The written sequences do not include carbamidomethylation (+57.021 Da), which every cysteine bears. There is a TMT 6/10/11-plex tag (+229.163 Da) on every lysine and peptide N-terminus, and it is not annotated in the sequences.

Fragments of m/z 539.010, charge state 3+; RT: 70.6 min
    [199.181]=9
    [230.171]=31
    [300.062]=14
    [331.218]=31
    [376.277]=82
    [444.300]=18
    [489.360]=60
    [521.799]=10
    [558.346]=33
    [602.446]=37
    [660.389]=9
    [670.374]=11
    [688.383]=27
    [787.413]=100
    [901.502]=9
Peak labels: {"376.277": "y(1)+", "489.360": "y(2)+", "602.446": "y(3)+", "331.218": "b(1)+", "444.300": "b(2)+", "558.346": "b(3)+", "787.413": "b(5)+", "230.171": "cleaved tag"}
Peptide candidates:
  TINNDILLIK (99%)
Modifications: only the fixed ones
Molecular formula: C68[13C]8H133N15[15N]2O20
Calculated mass: 1614.0122 Da
Share of listed intensity explained: 81%
Cleavage: one end was not made by the enzyme
Order not fixed by the main ion series: N4-D5

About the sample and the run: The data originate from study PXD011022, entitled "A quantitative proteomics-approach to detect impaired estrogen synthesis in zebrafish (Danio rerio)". Sample organism: Danio rerio. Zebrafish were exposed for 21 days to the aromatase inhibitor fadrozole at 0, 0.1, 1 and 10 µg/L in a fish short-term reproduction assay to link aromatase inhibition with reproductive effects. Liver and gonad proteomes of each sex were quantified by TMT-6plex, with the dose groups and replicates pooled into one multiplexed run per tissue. Sample details: material: testis; time: 21 days exposure. Enzyme used for proteolysis: trypsin. The data come from Q Exactive.